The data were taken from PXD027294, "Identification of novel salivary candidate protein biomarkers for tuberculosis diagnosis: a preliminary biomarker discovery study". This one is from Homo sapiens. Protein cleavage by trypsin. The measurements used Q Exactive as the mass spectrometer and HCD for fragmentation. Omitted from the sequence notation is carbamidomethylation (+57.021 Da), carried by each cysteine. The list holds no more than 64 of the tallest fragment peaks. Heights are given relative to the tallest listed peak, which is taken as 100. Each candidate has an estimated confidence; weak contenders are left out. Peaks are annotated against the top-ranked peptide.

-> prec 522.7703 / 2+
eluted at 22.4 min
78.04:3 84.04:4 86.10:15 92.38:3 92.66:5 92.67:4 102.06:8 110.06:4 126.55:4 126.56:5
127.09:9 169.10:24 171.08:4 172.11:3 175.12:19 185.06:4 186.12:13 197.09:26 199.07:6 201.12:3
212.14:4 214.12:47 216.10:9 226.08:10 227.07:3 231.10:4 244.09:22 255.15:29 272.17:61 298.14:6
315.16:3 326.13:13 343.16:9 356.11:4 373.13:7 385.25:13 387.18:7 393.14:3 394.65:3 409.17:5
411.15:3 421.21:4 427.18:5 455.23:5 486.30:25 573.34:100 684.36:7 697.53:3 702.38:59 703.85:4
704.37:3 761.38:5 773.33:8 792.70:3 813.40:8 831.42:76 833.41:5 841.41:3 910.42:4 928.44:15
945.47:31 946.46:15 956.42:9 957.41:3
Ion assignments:
175.12: y1 +R
272.17: y2 +P
385.25: y3 +I
486.30: y4 +T
573.34: y5 +S
702.38: y6 +E
831.42: y7 +E
945.47: y8 +N
214.12: b2 +VN
343.16: b3 +E
255.15: y2-NH3
684.36: y6-H2O
813.40: y7-H2O
928.44: y8-NH3
197.09: b2-NH3
326.13: b3-NH3
186.12: a2
315.16: a3
216.10: internal NE-CO
226.08: internal NE-H2O
244.09: internal NE
373.13: internal NEE
84.04: Imm-E-H2O
86.10: Imm-L/I
102.06: Imm-E
Ranked matches:
1. VNEESTIPR (confidence 99%)
Modified residues: none
Monoisotopic mass: 1043.5247 Da
Intensity explained: 76%
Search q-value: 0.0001
Protein: Polymeric immunoglobulin receptor (PIGR, P01833)
Protein positions: 346-354
Protein's organism: Homo sapiens
Peptide ends: one end was not made by the enzyme